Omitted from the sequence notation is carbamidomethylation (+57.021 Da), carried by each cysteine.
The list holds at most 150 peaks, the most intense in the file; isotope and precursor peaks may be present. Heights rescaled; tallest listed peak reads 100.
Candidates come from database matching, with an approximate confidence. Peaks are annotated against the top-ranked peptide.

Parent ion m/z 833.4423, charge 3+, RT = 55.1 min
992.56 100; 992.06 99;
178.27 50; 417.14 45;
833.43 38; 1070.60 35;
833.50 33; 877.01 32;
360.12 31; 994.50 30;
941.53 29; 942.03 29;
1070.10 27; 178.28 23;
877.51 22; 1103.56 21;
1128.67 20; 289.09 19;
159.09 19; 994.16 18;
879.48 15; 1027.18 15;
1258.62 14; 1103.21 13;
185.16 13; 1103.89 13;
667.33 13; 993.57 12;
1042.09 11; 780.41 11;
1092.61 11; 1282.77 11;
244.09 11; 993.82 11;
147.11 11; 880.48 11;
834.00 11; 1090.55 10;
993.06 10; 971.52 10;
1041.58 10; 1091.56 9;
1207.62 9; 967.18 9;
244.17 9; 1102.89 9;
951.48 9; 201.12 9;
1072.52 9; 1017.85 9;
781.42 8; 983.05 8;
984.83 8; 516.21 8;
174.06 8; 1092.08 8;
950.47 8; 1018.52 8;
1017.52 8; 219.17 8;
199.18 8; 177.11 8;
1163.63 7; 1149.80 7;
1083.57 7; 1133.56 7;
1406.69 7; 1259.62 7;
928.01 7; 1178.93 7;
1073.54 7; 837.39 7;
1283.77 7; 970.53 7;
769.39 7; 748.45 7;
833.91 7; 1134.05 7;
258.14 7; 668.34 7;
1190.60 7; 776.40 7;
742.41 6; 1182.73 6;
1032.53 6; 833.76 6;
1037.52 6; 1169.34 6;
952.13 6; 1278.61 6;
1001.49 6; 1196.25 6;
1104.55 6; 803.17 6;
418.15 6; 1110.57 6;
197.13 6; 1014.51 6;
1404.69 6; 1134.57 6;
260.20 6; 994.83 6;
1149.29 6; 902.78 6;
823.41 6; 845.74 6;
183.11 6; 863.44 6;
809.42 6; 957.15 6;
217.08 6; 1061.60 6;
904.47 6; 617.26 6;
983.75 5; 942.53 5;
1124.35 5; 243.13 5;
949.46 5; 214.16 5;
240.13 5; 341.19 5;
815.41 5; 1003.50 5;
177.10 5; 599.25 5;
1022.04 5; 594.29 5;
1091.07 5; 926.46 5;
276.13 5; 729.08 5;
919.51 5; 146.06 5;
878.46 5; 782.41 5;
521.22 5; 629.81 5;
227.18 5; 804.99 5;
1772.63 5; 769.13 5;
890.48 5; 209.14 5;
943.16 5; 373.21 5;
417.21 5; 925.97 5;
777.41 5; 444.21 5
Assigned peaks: y1 +K = 147.11; y3 +HG = 341.19; y11 = 1282.77; y13(2+) +NV = 748.45; y14(2+) +L = 804.99; y16(2+) +SG = 877.01; y17(2+) +E = 941.53; y18(2+) +T = 992.06; y19(2+) +V = 1041.58; y20(2+) +G = 1070.10; b1 +(ac)-M = 174.06; b2 +D = 289.09; b3 +A = 360.12; b4 +G = 417.14; b5 +V = 516.21; b6 +T = 617.26; y18-H2O(2+) = 983.05; b6-H2O = 599.25; a1 = 146.06; int. GVT-H2O = 240.13; int. DAG = 244.09; int. GVT = 258.14; b4 13C = 418.15; y16(2+) 13C = 877.51; y17(2+) 13C = 942.03; y17(2+) 13C2 = 942.53; y18(2+) 13C = 992.56; y18(2+) 13C2 = 993.06; y18(2+) 13C3 = 993.57; y19(2+) 13C = 1042.09; y20(2+) 13C = 1070.60; y11 13C = 1283.77
Proposed peptides:
1) (ac)-MDAGVTESGLNVTLTIRLLMHGK	secure, 99%
Formula: C107H184N30O34S2
Calculated mass: 2497.3033 Da
Mass error: +0.7 ppm
Cleavages seen: 12 of 22
Order not shown by the fragments: S8-G9, N11-V12, T13-M20, H21-G22
Apparently also in the isolation window: GAWSNVLRGMGGAFVLVLYDEIK, 3+, precursor 832.44. Ions: y2 = 260.20; y5 = 667.33; y6 = 780.41; y7 = 879.48; b14 = 1404.69

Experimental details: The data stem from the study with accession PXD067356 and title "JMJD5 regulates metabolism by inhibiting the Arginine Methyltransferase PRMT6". Organisms in this study: Homo sapiens and Mus musculus. The sample: genotype: JMJD5 catalytically dead mutant. Proteins were cut into peptides with trypsin. The instrument in this experiment was Orbitrap Fusion Lumos; ions were fragmented by HCD.